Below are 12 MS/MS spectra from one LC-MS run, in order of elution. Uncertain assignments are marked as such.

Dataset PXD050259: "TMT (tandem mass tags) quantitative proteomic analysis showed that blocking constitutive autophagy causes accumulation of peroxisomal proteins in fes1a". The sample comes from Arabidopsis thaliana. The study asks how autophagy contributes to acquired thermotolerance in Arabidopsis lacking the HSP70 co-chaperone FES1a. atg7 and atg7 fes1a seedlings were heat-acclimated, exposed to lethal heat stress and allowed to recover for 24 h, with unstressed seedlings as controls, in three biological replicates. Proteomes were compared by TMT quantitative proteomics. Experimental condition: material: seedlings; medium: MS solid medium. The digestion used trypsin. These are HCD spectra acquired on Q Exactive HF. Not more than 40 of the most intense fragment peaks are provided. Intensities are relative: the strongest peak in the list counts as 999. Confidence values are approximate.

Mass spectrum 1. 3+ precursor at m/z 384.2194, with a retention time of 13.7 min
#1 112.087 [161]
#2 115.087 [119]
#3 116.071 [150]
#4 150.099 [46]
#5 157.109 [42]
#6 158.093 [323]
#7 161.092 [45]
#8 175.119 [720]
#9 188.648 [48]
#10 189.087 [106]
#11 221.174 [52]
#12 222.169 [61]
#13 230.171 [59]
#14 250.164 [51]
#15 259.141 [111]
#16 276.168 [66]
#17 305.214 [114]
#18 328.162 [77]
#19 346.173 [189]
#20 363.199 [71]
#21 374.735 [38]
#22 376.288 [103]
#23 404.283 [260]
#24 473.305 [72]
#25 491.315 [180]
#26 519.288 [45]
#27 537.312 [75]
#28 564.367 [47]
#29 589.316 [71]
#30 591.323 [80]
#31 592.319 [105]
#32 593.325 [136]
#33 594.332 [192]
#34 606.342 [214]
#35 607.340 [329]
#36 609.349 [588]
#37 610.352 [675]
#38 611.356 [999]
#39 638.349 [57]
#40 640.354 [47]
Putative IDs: unassigned

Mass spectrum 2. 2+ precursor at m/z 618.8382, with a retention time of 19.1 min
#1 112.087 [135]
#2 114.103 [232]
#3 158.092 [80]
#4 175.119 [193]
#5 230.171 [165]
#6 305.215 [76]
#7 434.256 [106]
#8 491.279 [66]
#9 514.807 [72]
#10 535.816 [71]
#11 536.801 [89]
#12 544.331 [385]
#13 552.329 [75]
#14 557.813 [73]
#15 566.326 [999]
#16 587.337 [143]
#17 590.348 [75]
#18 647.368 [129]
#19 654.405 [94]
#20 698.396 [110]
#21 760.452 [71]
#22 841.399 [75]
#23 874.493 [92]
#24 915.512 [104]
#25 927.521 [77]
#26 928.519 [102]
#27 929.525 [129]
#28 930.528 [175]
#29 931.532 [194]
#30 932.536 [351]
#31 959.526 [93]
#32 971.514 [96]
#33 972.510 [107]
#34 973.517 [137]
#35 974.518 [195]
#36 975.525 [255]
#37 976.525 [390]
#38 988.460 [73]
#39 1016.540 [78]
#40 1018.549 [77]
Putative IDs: not identified

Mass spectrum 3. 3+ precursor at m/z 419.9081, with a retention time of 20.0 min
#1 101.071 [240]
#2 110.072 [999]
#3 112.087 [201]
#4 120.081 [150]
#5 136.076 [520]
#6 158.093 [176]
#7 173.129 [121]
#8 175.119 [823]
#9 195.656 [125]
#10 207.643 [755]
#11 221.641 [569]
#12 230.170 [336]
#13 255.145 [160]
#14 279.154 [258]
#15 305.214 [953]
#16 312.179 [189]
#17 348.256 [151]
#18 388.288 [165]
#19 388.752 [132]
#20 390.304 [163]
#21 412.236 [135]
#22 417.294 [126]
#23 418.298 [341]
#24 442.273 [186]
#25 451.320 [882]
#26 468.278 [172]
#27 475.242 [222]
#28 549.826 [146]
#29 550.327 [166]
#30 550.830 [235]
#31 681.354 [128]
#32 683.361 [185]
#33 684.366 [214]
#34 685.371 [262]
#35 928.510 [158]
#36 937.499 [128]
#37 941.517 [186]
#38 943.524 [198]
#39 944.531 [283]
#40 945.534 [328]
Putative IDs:
1) (tmtpro)-HDILYHR (50%)
Fragment assignments: 110.072 = immonium H, 112.087 = immonium R-NH3, 136.076 = immonium Y, 158.093 = y1-NH3, 175.119 = y1, 221.641 = b1++, 279.154 = b2++, 305.214 = cleaved tag, 312.179 = y2, 442.273 = b1, 475.242 = y3

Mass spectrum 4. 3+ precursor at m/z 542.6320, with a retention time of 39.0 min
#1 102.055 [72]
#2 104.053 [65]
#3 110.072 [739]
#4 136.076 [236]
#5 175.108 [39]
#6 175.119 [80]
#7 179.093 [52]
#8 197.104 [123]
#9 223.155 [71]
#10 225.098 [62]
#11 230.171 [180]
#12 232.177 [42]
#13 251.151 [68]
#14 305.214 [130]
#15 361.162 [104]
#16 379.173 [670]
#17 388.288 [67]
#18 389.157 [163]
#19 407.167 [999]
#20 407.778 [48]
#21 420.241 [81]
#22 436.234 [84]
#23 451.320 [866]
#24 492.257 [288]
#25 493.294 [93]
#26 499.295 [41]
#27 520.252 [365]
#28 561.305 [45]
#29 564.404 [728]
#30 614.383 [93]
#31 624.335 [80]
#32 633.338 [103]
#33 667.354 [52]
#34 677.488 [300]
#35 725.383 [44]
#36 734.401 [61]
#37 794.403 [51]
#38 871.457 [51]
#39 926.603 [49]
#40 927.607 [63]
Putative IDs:
1) (tmtpro)-STMTSEAYK(tmtpro) (65%)
Fragment assignments: 102.055 = immonium E, 104.053 = immonium M, 136.076 = immonium Y, 305.214 = cleaved tag, 451.320 = y1, 493.294 = b2, 614.383 = y2, 624.335 = b3, 725.383 = b4, 794.403 = b5-H2O

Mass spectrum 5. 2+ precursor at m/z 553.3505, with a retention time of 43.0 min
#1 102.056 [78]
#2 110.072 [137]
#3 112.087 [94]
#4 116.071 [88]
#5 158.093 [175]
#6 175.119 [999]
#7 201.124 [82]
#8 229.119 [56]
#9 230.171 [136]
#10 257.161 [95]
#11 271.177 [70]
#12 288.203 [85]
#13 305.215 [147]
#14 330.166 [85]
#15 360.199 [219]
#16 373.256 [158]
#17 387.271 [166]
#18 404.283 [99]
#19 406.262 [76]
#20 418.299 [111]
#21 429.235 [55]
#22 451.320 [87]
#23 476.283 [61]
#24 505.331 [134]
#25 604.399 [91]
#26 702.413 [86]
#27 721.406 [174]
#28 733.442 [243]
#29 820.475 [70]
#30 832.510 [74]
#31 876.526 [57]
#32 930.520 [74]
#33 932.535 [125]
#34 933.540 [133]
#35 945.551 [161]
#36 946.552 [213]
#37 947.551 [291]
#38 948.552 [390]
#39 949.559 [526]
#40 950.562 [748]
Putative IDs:
1) (tmtpro)-VTVEVVR (85%)
Bond coverage: 6 of 6 | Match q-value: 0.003 | Stretches of unproven order: none
Fragment assignments: 102.056 = immonium E, 112.087 = immonium R-NH3, 158.093 = y1-NH3, 175.119 = y1, 257.161 = y2-NH3, 305.215 = cleaved tag, 330.166 = int. TVE, 373.256 = y3, 404.283 = b1, 429.235 = int. TVEV, 505.331 = b2, 604.399 = b3, 702.413 = y6, 733.442 = b4, 832.510 = b5

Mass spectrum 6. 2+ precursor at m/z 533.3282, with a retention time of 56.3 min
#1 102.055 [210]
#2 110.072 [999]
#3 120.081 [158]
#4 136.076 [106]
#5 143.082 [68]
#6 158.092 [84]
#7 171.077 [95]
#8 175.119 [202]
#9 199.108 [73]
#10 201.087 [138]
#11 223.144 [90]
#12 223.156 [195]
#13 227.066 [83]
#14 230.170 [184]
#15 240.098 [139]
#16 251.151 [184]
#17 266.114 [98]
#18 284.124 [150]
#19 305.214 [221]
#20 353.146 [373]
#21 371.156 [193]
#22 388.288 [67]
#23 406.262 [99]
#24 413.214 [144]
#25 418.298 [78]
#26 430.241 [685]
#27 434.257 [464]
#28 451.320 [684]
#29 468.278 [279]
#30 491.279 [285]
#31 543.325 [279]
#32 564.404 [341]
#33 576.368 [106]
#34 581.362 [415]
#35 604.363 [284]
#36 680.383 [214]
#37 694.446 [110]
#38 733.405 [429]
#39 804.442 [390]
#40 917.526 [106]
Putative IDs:
1) (ac)-ASTSLLK(tmtpro) (55%)
Fragment assignments: 201.087 = b2, 284.124 = b3-H2O, 305.214 = cleaved tag, 371.156 = b4-H2O, 451.320 = y1, 564.404 = y2
Further peaks fit a co-eluting peptide: (tmtpro)-EGIEAIHLPTGR, 3+, precursor 532.97. Ions: 175.119 = y1, 430.241 = y4, 491.279 = b2, 543.325 = y5, 604.363 = b3, 680.383 = y6, 733.405 = b4, 804.442 = b5, 917.526 = b6

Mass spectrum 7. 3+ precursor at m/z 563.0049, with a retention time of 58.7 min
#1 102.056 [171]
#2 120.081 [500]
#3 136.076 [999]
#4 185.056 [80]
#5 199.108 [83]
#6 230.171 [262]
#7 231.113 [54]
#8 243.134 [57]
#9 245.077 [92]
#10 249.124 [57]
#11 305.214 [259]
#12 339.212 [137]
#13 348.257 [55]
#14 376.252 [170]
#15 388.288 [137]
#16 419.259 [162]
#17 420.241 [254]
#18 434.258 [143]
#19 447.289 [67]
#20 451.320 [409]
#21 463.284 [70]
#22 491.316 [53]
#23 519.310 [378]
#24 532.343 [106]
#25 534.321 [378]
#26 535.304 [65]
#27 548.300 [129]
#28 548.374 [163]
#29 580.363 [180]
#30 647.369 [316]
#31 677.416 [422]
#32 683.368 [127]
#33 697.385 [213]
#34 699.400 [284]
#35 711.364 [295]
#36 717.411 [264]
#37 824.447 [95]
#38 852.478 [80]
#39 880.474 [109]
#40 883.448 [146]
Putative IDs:
1) (tmtpro)-ENVLIHEPK(tmtpro) (65%)
Fragment assignments: 102.056 = immonium E, 305.214 = cleaved tag, 339.212 = y3++, 434.258 = b1, 451.320 = y1, 548.300 = b2, 548.374 = y2, 647.369 = b3, 677.416 = y3

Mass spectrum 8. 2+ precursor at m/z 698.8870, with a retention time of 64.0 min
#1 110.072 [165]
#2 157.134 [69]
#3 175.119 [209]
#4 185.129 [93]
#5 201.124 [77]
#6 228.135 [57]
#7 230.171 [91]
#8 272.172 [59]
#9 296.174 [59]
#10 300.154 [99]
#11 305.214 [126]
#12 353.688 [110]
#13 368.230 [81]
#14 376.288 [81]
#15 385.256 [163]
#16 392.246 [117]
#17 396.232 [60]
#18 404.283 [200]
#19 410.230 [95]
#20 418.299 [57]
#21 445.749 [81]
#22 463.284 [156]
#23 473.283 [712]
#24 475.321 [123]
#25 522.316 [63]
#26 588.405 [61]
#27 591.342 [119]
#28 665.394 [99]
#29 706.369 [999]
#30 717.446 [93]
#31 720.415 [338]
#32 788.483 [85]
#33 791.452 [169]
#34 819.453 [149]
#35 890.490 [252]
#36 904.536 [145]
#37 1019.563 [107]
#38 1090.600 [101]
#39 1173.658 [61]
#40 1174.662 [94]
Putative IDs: not identified
Some peaks fit a peptide that may have been co-isolated: (tmtpro)-SAQDIALADLAPTHPIR, 3+, precursor 698.39. Ions: 175.119 = y1, 385.256 = y3, 463.284 = b2, 522.316 = y4, 591.342 = b3, 706.369 = b4, 720.415 = y6, 791.452 = y7, 819.453 = b5, 890.490 = b6, 904.536 = y8, 1019.563 = y9, 1090.600 = y10

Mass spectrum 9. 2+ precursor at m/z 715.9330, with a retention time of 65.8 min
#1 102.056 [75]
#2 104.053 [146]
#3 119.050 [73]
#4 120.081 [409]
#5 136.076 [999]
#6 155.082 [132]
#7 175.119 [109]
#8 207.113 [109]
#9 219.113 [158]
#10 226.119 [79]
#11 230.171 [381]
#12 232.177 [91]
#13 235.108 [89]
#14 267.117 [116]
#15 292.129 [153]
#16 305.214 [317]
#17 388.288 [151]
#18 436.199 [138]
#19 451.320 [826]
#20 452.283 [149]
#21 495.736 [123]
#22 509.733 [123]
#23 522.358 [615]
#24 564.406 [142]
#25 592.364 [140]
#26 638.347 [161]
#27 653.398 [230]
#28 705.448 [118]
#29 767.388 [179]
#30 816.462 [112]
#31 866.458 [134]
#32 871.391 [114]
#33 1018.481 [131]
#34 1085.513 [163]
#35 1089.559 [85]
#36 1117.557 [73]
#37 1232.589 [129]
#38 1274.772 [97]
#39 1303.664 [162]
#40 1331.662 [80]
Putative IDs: no peptide assigned

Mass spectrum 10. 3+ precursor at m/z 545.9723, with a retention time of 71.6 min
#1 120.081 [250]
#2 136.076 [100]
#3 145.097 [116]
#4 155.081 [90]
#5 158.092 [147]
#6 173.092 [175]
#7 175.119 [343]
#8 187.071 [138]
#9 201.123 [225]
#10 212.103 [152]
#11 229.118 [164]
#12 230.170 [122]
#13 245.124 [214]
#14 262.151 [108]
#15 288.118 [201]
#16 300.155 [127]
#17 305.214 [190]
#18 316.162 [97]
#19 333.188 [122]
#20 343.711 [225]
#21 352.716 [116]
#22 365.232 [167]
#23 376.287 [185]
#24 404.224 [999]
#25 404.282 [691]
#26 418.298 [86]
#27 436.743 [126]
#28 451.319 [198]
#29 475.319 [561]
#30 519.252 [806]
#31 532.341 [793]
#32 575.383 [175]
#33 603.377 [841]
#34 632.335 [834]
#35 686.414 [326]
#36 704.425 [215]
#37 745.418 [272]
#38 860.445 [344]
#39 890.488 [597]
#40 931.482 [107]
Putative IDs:
1) (tmtpro)-VAGATADILDAASR with an M+1 precursor (90%)
Bond coverage: 13 of 13 | Stretches of unproven order: none
Fragment assignments: 145.097 = int. AT-CO, 155.081 = int. AT-H2O, 158.092 = y1-NH3, 173.092 = int. AT, 175.119 = y1, 187.071 = int. AD, 201.123 = int. DI-CO, 229.118 = int. DI, 245.124 = y2-NH3, 262.151 = y2, 288.118 = int. TAD, 300.155 = int. ADI, 305.214 = cleaved tag, 316.162 = y3-NH3, 333.188 = y3, 376.287 = a1, 404.224 = y4, 404.282 = b1, 475.319 = b2, 519.252 = y5, 532.341 = b3, 575.383 = a4, 603.377 = b4, 632.335 = y6, 686.414 = b5-H2O, 704.425 = b5, 745.418 = y7, 860.445 = y8, 890.488 = b7, 931.482 = y9

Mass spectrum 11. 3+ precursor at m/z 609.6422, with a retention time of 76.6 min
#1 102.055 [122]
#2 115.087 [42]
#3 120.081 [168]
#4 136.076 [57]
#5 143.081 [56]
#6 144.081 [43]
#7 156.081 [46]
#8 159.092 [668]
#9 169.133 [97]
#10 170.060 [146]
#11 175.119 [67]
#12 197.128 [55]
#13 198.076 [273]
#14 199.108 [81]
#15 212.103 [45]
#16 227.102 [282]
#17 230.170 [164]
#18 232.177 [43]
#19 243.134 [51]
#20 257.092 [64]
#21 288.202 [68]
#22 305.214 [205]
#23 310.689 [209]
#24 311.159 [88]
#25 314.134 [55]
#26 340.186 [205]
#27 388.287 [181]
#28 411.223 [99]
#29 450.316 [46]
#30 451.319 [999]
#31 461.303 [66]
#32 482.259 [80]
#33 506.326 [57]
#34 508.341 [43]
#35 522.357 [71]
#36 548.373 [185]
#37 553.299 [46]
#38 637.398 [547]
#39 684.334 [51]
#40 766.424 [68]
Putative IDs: unknown

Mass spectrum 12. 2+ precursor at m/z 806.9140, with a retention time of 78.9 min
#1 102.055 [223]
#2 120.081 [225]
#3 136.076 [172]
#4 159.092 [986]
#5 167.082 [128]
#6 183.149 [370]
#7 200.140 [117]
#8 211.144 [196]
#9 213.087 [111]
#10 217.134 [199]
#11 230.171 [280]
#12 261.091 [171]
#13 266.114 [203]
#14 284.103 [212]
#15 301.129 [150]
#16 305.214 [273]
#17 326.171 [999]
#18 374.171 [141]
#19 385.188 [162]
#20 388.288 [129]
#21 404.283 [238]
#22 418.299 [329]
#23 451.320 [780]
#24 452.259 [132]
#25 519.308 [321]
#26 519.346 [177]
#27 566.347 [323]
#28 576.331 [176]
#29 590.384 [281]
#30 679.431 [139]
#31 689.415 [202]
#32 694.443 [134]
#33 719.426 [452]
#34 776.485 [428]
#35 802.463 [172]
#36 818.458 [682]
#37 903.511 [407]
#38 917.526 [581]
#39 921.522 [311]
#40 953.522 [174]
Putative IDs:
1) (tmtpro)-LTAETTWNLEM (70%)
Fragment assignments: 102.055 = immonium E, 159.092 = immonium W, 261.091 = y2-H2O, 305.214 = cleaved tag, 374.171 = y3-H2O, 418.299 = b1, 519.346 = b2, 590.384 = b3, 719.426 = b4, 802.463 = b5-H2O, 903.511 = b6-H2O, 921.522 = b6